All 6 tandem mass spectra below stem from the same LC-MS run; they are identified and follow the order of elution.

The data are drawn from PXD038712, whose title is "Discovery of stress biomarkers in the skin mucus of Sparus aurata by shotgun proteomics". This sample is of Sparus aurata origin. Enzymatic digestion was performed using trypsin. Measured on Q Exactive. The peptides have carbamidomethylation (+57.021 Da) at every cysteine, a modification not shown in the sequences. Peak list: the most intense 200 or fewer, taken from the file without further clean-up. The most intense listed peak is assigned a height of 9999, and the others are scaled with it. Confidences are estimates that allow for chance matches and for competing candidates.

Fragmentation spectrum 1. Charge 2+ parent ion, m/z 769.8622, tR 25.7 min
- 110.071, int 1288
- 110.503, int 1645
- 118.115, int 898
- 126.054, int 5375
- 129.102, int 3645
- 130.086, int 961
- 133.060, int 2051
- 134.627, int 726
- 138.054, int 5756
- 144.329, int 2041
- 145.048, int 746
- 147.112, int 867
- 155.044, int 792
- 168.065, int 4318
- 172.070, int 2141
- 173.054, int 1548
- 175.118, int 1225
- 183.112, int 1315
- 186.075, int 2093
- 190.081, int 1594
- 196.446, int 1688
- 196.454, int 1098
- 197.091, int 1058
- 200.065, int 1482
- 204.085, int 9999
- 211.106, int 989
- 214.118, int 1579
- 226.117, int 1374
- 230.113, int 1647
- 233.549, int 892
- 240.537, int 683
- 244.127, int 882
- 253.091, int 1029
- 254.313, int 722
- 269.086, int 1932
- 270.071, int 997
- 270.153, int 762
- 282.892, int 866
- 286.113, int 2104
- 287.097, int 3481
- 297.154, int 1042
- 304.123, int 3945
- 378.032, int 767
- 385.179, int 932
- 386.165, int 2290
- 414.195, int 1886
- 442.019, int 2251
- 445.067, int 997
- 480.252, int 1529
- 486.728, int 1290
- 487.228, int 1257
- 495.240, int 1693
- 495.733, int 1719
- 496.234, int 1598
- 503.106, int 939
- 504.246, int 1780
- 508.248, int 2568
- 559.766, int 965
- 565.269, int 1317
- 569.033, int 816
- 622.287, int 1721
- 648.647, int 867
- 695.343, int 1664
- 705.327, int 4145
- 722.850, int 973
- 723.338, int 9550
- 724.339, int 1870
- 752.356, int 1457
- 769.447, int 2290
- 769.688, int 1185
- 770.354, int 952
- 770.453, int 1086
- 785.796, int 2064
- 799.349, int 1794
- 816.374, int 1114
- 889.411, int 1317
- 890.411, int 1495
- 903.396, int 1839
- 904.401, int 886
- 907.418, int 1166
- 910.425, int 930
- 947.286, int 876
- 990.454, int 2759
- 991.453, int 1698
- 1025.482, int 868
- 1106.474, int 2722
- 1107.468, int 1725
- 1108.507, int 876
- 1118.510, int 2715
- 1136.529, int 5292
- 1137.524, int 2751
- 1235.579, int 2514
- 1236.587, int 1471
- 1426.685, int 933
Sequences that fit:
1) AAIDHGGTPSTQVNGN: confident, 99%
Matched intensity: 44%
Interpreted peaks:
723.338: b8
1136.529: b12
705.327: b8-H2O
304.123: y3
287.097: y3-NH3
990.454: b11-H2O
1137.524: b12 isotope
1118.510: b12-H2O
508.248: b5
1235.579: b13
386.165: y4-NH3
172.070: y2-H2O
286.113: y3-H2O
133.060: y1
414.195: int(PSTQ)
724.339: b8 isotope
799.349: y8-NH3
622.287: b7
495.733: b11-H2O 2+
991.453: b11-H2O isotope
695.343: a8
496.234: b11-H2O 2+ isotope
190.081: y2
173.054: y2-NH3
480.252: a5
890.411: b10-H2O isotope
1236.587: b13 isotope
565.269: b6
889.411: b10-H2O
110.071: imm. H
907.418: b10
816.374: y8
559.766: b12-H2O 2+
385.179: y4-H2O

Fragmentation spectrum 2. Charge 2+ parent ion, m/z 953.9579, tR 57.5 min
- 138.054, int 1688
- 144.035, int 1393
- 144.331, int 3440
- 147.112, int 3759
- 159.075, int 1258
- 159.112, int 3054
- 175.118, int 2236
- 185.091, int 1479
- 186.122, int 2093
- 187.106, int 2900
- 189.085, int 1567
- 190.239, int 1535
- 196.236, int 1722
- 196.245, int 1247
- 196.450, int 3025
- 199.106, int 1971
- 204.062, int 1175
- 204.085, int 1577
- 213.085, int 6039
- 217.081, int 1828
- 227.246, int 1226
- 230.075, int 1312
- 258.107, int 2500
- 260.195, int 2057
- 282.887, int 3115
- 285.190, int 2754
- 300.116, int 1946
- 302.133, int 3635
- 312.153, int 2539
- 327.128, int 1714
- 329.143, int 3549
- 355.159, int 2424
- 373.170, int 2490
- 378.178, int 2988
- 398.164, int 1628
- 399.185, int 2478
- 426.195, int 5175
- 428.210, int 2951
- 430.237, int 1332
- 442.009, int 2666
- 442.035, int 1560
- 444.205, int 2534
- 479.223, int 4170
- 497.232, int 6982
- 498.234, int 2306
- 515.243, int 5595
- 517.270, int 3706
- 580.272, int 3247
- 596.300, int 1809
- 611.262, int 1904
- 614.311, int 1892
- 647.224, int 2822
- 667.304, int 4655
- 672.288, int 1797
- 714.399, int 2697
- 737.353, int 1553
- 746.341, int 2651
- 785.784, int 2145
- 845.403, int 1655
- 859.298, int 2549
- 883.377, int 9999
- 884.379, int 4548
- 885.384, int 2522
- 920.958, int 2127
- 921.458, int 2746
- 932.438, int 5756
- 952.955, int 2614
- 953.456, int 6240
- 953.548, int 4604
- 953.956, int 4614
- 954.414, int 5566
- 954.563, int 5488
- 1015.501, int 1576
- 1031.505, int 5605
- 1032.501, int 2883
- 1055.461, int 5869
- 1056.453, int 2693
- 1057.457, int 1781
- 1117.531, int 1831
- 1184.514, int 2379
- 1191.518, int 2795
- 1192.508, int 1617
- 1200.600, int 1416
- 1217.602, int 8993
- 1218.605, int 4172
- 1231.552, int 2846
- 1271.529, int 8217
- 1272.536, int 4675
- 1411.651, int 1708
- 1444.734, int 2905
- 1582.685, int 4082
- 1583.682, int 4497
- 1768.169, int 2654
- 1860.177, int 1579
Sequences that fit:
1) GSSSGSGGISVVSVNDSPASR: probable, 90%
Matched intensity: 17%
Interpreted peaks:
1217.602: y12
932.438: y9
1031.505: y10
953.956: p 2+
1218.605: y12 isotope
517.270: y5
1444.734: y15
1032.501: y10 isotope
746.341: y7
175.118: y1
672.288: b9-H2O
845.403: y8
430.237: y4

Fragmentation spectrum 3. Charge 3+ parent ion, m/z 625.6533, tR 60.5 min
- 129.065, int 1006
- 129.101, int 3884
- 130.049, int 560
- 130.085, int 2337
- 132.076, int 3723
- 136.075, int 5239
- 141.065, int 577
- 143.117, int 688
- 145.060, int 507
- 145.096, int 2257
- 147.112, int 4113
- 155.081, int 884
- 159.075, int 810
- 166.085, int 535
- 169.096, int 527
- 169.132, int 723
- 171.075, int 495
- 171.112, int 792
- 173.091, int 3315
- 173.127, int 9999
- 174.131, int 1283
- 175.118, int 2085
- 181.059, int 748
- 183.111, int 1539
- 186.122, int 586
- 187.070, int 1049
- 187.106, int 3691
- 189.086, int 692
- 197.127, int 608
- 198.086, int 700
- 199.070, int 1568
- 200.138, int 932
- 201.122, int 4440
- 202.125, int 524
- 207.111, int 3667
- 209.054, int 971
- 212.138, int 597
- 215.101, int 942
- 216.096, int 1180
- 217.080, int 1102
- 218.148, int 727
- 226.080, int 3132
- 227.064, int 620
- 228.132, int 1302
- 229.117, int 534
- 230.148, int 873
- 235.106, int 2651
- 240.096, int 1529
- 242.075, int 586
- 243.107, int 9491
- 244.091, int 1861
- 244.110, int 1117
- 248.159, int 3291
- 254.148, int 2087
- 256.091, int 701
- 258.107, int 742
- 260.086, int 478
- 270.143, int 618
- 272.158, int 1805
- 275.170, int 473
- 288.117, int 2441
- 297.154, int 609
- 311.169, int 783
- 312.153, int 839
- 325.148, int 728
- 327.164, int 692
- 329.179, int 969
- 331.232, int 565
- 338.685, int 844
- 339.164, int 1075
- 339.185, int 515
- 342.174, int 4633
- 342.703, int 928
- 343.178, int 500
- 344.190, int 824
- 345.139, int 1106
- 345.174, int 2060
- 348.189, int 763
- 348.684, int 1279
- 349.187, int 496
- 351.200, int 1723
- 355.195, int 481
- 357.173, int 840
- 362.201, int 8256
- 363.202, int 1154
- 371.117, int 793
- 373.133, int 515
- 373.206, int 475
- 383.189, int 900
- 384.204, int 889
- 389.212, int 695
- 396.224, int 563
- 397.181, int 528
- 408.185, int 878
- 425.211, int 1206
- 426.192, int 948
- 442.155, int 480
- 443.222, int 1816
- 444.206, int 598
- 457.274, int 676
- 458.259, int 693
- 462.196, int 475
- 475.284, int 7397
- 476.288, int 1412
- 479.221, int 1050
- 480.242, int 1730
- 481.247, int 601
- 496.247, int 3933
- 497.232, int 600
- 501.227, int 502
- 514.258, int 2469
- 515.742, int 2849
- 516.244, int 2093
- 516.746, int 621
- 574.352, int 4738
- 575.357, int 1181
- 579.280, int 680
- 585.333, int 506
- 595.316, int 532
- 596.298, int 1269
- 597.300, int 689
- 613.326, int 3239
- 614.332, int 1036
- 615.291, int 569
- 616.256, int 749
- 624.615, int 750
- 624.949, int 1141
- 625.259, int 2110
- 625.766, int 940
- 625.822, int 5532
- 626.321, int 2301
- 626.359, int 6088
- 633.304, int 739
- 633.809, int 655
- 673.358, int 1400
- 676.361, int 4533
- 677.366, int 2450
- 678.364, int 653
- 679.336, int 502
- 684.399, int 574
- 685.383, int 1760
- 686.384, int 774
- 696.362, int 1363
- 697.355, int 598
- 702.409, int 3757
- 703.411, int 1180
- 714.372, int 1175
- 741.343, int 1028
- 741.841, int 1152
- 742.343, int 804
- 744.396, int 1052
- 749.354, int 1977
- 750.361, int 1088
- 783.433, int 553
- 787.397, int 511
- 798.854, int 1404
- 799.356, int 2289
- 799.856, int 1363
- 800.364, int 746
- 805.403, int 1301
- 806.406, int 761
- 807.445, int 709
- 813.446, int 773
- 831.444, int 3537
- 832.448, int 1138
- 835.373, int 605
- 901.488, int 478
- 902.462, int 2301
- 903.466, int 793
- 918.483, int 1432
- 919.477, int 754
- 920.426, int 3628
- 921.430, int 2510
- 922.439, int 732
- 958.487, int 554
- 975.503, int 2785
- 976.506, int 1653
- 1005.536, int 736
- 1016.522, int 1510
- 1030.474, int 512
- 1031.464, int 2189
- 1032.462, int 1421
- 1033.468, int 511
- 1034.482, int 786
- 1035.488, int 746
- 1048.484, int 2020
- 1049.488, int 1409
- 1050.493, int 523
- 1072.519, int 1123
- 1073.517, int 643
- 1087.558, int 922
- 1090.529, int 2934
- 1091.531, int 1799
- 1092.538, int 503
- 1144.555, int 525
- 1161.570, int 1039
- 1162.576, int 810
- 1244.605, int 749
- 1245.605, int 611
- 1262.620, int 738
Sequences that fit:
1) NQVTAVTADGSEQVINTK: confident, 99%
Matched intensity: 48%
Interpreted peaks:
243.107: b2
362.201: y3
475.284: y4
574.352: y5
342.174: b3
147.112: y1
496.247: b5-H2O
129.101: y1-H2O
702.409: y6
831.444: y7
173.091: y3-NH3 2+
248.159: y2
613.326: b6
226.080: b2-NH3
1090.529: y10
975.503: y9
514.258: b5
288.117: int(TAD)
130.085: y1-NH3
254.148: int(VTA-H2O)
345.174: y3-NH3
244.091: int(ADG)
443.222: b4
272.158: int(VTA)
1091.531: y10 isotope
685.383: y6-NH3
976.506: y9 isotope
199.070: int(SE-H2O)
240.096: int(EQ-H2O)
918.483: y8
476.288: y4 isotope
696.362: b7-H2O
228.132: int(QV)
596.298: b6-NH3
425.211: b4-H2O
575.357: y5 isotope
216.096: int(NT)
703.411: y6 isotope
714.372: b7
363.202: y3 isotope
832.448: y7 isotope
1072.519: y10-H2O
244.110: b2 isotope
345.139: int(SEQ)
217.080: int(SE)
339.164: int(EQV-H2O)
187.070: int(AD)
1161.570: y11
614.332: b6 isotope
426.192: b4-NH3
200.138: int(QV-CO)
342.703: y6-H2O 2+
230.148: y2-H2O
357.173: int(EQV)
344.190: y3-H2O
159.075: int(AD-CO)
1162.576: y11 isotope
171.112: int(AV)
686.384: y6-NH3 isotope
813.446: y7-H2O
1244.605: y12-H2O
258.107: int(EQ)
1262.620: y12
325.148: b3-NH3
198.086: int(NT-H2O)
458.259: y4-NH3
189.086: int(SE-CO)
597.300: b6-NH3 isotope
143.117: int(AV-CO)
457.274: y4-H2O
1073.517: y10-H2O isotope
1245.605: y12-H2O isotope
497.232: b5-NH3
242.075: int(DGS-H2O)
684.399: y6-H2O
595.316: b6-H2O
145.060: int(GS)
585.333: a6
1092.538: y10 2nd isotope
343.178: b3 isotope
260.086: int(DGS)
373.206: int(TAVT)
Probable second peptide in the scan: SLQDEPVEGFK [z=2] - b2 201.122, b3 329.179, y3 351.200, b4 444.206, y4 480.242, y6 676.361, y7 805.403, y8 920.426, y9 1048.484

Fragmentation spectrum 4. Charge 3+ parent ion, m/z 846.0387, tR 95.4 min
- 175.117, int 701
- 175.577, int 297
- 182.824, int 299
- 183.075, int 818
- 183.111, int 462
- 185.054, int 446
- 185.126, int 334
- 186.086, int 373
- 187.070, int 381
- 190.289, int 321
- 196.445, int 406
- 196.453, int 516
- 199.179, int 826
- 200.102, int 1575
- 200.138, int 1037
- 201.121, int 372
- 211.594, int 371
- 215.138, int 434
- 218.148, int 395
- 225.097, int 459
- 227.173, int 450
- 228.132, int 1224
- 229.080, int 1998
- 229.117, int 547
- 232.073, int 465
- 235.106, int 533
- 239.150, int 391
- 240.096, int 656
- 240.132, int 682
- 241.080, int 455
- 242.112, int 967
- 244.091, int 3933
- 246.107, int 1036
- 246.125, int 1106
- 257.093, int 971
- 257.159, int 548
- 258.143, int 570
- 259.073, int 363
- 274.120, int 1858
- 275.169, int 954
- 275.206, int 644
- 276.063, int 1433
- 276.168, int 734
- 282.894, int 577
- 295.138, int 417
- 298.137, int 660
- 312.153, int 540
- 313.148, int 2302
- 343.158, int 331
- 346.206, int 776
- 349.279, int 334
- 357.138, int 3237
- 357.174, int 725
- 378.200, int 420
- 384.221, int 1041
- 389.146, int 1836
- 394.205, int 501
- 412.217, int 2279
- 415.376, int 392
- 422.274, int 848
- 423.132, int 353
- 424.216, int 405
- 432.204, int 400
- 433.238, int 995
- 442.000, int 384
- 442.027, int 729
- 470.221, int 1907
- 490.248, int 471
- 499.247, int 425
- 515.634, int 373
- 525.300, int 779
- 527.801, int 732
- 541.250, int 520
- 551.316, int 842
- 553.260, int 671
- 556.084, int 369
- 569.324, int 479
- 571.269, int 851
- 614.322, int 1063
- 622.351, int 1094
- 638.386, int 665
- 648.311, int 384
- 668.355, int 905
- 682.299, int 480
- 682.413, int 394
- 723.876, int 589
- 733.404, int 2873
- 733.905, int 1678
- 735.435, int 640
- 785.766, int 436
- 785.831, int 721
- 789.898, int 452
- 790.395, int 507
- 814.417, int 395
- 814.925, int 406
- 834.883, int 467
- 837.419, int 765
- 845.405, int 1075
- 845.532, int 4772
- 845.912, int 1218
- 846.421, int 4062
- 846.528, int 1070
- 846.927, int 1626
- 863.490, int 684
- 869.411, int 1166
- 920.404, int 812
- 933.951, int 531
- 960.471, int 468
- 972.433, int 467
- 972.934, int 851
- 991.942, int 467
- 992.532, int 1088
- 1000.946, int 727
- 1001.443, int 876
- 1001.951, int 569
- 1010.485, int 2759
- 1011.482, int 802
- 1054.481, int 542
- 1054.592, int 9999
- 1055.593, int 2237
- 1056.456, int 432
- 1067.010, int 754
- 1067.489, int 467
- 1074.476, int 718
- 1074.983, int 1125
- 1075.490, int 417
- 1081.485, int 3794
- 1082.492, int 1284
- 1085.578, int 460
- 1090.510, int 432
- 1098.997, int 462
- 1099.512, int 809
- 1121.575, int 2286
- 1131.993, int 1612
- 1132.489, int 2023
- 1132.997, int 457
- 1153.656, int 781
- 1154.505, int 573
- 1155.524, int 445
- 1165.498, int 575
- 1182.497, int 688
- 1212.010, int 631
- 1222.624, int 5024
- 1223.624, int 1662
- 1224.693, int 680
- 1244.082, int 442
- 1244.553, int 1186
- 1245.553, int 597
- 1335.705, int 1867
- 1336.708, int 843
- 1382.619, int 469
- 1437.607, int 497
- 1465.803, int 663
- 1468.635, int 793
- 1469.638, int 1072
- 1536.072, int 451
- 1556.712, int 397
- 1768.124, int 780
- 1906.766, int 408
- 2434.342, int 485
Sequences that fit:
1) LCDFGSSTTVSHYPDYSWSAQK: confident, 99%
Matched intensity: 21%
Interpreted peaks:
1081.485: y9
1132.489: y20 2+ isotope
274.120: b2
389.146: b3
1131.993: y20 2+
1082.492: y9 isotope
1244.553: y10
869.411: y7
1074.983: y19 2+ isotope
246.125: a2
1469.638: y12 isotope
433.238: y4
275.169: y2
1001.443: y18 2+ isotope
972.934: y17 2+ isotope
920.404: y16-NH3 2+
1468.635: y12
346.206: y3
1000.946: y18 2+
1074.476: y19 2+
1212.010: y21 2+
1245.553: y10 isotope
258.143: y2-NH3
1001.951: y18 2+ 2nd isotope
257.159: y2-H2O
541.250: y9 2+
1437.607: b13-H2O
682.299: y11-H2O 2+
972.433: y17 2+
991.942: y18-H2O 2+
834.883: y14 2+
1132.997: y20 2+ 2nd isotope
1075.490: y19 2+ 2nd isotope
423.132: int(CDF)

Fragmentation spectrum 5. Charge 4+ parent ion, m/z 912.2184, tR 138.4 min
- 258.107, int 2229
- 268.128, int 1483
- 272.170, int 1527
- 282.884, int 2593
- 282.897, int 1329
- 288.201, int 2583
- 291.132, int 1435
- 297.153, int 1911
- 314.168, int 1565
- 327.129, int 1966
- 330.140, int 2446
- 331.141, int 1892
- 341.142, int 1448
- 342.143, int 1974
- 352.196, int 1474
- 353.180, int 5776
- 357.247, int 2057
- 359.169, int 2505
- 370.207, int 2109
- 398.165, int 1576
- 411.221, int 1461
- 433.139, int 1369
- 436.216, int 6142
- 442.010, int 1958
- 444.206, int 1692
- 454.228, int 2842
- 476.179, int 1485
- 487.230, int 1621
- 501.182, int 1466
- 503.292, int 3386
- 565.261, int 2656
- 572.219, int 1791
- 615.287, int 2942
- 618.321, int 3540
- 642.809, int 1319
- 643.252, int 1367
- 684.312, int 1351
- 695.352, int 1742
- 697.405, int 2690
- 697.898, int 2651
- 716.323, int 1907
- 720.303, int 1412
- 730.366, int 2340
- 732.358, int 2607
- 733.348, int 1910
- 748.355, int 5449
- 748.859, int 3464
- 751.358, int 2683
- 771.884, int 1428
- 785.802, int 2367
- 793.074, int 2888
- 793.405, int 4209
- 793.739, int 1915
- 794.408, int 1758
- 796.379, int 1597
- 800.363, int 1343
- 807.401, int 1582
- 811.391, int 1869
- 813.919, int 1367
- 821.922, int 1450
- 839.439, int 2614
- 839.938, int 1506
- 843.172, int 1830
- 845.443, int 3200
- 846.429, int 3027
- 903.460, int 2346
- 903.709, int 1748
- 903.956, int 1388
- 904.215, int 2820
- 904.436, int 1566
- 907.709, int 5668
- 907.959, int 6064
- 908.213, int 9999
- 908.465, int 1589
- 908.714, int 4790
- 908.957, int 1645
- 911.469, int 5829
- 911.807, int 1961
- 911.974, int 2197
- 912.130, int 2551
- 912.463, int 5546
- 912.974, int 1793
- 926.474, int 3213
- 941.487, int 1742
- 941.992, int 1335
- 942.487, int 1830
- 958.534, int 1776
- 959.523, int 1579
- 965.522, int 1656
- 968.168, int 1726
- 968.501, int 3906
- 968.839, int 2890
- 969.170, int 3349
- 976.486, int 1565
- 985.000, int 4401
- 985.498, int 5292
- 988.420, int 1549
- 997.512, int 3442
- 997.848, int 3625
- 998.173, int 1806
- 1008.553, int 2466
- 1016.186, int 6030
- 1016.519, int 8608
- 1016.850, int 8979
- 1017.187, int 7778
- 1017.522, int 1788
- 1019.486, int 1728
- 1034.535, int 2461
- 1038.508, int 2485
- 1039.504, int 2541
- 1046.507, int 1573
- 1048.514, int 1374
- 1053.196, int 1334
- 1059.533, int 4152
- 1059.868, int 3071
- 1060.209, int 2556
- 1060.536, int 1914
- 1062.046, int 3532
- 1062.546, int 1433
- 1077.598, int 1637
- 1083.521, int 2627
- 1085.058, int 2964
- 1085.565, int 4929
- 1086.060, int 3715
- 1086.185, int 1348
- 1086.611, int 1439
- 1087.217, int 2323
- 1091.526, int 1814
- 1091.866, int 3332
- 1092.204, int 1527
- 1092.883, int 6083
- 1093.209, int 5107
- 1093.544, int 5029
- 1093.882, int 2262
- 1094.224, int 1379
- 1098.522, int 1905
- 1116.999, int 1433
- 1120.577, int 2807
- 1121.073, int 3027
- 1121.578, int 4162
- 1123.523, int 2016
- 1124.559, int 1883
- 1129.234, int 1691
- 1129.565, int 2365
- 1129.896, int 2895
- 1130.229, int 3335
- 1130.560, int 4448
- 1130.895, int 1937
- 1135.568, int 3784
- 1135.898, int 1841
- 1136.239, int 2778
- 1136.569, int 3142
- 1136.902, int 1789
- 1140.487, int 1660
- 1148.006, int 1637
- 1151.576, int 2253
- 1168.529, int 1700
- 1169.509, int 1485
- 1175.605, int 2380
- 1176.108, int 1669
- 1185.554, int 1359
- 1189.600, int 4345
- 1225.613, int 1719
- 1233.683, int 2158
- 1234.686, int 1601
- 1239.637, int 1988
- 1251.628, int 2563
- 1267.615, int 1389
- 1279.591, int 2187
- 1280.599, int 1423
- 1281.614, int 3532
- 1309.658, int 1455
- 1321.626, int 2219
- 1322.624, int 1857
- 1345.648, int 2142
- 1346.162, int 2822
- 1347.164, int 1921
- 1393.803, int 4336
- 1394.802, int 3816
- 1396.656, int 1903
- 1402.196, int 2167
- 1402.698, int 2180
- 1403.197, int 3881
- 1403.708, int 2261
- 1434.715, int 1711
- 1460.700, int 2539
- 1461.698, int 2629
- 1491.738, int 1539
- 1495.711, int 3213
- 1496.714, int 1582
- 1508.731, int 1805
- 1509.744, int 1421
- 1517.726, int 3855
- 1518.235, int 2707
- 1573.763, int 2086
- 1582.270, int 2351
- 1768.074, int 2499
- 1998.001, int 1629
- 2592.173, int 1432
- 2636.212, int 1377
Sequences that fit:
1) QIQTEGSGLGNLAHATVSGFPADNLRPEEVAEIPK: probable, 90%
Matched intensity: 33%
Interpreted peaks:
908.213: p-NH3 4+ isotope
1016.850: y30 3+ 2nd isotope
1016.519: y30 3+ isotope
1017.187: y30 3+ 3rd isotope
1092.883: y32 3+
907.959: p-NH3 4+
1016.186: y30 3+
353.180: b3-NH3
907.709: p-H2O 4+
1093.209: y32 3+ isotope
1093.544: y32 3+ 2nd isotope
1085.565: y20 2+ isotope
908.714: p-NH3 4+ 3rd isotope
793.405: y22 3+ isotope
1121.578: y21 2+ 2nd isotope
968.501: y28 3+ isotope
1135.568: y33 3+
1086.060: y20 2+ 2nd isotope
969.170: y28 3+ 3rd isotope
1136.569: y33 3+ 3rd isotope
1121.073: y21 2+ isotope
1085.058: y20 2+
968.839: y28 3+ 2nd isotope
793.074: y22 3+
454.228: b4-NH3
1120.577: y21 2+
1136.239: y33 3+ 2nd isotope
1461.698: b15-NH3 isotope
1251.628: b13-H2O
1460.700: b15-NH3
1034.535: y19 2+
730.366: b15-H2O 2+
1093.882: y32 3+ 3rd isotope
370.207: b3
357.247: y3
793.739: y22 3+ 2nd isotope
1135.898: y33 3+ isotope
942.487: y17 2+ 2nd isotope
941.487: y17 2+
968.168: y28 3+
908.465: p-NH3 4+ 2nd isotope
398.165: int(PADN)
314.168: int(AEI)
352.196: b3-H2O
411.221: int(AEIP)
941.992: y17 2+ isotope

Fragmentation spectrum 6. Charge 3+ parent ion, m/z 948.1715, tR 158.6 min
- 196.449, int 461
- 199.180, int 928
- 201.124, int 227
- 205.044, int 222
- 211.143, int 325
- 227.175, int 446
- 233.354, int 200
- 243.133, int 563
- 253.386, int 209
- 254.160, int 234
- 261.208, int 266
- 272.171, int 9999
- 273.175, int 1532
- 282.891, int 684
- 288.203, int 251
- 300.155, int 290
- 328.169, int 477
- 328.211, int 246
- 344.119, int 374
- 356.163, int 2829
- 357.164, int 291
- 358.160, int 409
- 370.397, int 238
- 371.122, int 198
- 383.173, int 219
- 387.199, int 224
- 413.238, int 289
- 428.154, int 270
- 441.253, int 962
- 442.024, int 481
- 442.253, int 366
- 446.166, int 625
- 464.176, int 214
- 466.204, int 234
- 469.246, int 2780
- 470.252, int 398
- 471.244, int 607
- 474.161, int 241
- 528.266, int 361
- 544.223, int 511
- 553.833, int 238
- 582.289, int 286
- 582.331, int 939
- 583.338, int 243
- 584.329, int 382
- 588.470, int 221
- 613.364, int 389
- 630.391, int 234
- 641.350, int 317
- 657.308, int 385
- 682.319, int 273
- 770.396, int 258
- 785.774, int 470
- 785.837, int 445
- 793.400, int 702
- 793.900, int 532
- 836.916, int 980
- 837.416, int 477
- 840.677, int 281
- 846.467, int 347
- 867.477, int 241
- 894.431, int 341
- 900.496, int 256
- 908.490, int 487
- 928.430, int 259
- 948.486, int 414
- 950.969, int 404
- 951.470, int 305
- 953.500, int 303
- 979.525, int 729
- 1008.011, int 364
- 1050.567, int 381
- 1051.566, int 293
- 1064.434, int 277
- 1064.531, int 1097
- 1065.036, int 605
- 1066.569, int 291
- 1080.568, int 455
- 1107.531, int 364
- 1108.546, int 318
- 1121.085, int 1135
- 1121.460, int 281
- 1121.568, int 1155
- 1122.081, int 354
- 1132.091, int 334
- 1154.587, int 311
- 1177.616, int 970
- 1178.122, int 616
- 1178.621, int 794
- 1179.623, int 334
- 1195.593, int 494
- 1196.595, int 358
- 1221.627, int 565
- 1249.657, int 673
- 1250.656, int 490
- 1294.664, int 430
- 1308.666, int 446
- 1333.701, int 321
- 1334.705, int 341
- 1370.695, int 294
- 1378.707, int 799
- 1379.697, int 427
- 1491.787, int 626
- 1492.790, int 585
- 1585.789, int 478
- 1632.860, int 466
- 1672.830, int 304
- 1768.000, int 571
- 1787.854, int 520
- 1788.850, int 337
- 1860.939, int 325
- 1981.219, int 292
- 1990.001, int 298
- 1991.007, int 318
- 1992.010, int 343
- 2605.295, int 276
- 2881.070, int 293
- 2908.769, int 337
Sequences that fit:
1) (-17.03)-QMLLLEDIADLLLEAQAATGHIIDPR: confident, 99%
Matched intensity: 49%
Interpreted peaks:
272.171: y2
356.163: b3
469.246: b4
273.175: y2 isotope
441.253: a4
582.331: b5
199.180: int(LL-CO)
1378.707: y13
979.525: y9
1249.657: y12
1491.787: y14
471.244: int(LLED)
1492.790: y14 isotope
243.133: int(LE)
1250.656: y12 isotope
908.490: y8
328.169: a3
227.175: int(LL)
358.160: int(LED)
470.252: b4 isotope
613.364: y5
1050.567: y10
442.253: a4 isotope
1107.531: b10-H2O
1334.705: b25 2+
1333.701: b12-H2O
1051.566: y10 isotope
1066.569: y20 2+
357.164: b3 isotope
300.155: int(DIA)
413.238: int(IADL)
583.338: b5 isotope
867.477: y24 3+
254.160: y2-H2O
387.199: y3